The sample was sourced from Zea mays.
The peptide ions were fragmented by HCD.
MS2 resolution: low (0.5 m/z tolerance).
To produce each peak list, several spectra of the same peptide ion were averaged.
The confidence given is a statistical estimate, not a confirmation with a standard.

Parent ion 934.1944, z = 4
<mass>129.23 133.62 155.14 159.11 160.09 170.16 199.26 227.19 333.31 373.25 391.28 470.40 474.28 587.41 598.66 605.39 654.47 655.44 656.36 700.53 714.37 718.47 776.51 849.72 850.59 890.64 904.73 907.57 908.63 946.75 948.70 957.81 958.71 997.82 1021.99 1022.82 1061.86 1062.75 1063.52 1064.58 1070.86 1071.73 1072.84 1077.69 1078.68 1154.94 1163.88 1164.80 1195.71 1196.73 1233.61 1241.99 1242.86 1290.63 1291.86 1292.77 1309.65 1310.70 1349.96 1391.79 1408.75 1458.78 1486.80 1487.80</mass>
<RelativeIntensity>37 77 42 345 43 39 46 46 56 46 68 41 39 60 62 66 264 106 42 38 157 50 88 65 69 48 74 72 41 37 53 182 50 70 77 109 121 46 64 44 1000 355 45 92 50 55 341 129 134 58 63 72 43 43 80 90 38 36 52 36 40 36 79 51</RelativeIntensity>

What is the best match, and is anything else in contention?
FGADTIIGNFDTGVWPESESFRDDGLGPVPSHWK
Confidence: 0.99

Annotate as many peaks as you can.
333.31 = y2 | 470.40 = y3 | 654.47 = y5 | 850.59 = y7 | 907.57 = y8 | 1077.69 = y10 | 957.81 = y17^2+ | 1021.99 = y18^2+ | 1070.86 = y19^2+ | 714.37 = y19^3+ | 1163.88 = y20^2+ | 776.51 = y20^3+ | 1349.96 = y24^2+ | 391.28 = b4 | 605.39 = b6 | 718.47 = b7 | 1309.65 = b13 | 1408.75 = b14 | 129.23 = y1-H2O | 890.64 = y8-NH3 | 373.25 = b4-H2O | 474.28 = b5-H2O | 587.41 = b6-H2O | 700.53 = b7-H2O | 1391.79 = b14-NH3 | 159.11 = immonium W | 655.44 = y5 M+1 | 908.63 = y8 M+1 | 1078.68 = y10 M+1 | 1310.70 = b13 M+1

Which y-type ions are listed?
y2, y3, y5, y7, y8, y10, y17, y18, y19, y20 and y24.